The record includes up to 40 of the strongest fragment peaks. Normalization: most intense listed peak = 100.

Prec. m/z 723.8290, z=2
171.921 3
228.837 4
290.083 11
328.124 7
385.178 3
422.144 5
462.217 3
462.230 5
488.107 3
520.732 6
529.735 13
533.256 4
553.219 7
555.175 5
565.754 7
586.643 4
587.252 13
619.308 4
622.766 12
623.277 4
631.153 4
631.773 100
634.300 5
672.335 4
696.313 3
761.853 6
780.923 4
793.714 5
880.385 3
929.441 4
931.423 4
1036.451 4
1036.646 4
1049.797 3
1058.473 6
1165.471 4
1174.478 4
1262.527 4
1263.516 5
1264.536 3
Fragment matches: 462.217 [y4], 533.256 [y5 +A], 634.300 [y6 +T], 1036.451 [y10], 1165.471 [y11 +E], 1262.527 [y12 +P], 631.773 [y12++], 622.766 [y12-H2O++]
Proposed sequence: ALPEGTEDTAKEDA [90%]
Modifications: none
Molecular formula: C59H95N15O27
Error: -6.0 ppm
Matched intensity: 45%
Cleavages seen: 6 of 13
Protein's organism: Mus musculus
Order taken from the database: A1-L2, G5-D8, K11-A14

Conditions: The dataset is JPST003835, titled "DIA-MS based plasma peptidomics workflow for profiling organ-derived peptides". The biological source of the sample is Mus musculus. Experimental condition: material: plasma; extract: endogenous peptide extract. No digest: the peptides were measured without adding a protease. The mass spectrometer used for acquisition was timsTOF HT.